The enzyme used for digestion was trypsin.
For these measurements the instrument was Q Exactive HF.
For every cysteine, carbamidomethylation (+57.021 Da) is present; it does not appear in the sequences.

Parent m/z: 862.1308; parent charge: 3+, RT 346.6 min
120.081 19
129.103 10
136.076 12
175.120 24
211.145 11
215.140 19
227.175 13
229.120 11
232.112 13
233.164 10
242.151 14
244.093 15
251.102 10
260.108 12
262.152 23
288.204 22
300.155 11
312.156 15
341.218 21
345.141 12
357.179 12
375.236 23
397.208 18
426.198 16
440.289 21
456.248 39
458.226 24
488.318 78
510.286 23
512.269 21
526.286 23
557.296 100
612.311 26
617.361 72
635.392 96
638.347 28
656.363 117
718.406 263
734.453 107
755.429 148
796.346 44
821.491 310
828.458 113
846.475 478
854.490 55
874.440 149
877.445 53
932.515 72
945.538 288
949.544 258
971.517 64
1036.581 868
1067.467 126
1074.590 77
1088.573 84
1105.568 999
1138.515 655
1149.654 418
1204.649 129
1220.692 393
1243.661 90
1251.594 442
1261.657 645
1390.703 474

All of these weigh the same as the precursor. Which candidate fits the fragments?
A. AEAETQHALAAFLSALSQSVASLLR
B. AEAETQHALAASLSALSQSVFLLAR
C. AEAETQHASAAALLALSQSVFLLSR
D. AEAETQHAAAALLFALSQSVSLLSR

C

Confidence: 0.99
Peak labels: y1 at 175.120; y2 at 262.152; y3 at 375.236; y4 at 488.318; y5 at 635.392; y6 at 734.453; y7 at 821.491; y8 at 949.544; y9 at 1036.581; y10 at 1149.654; y11 at 1220.692; b11 at 1067.467; b12 at 1138.515; b13 at 1251.594; b22++ at 1105.568; y8-NH3 at 932.515; y9-NH3++ at 510.286; int(LL) at 227.175; imm F at 120.081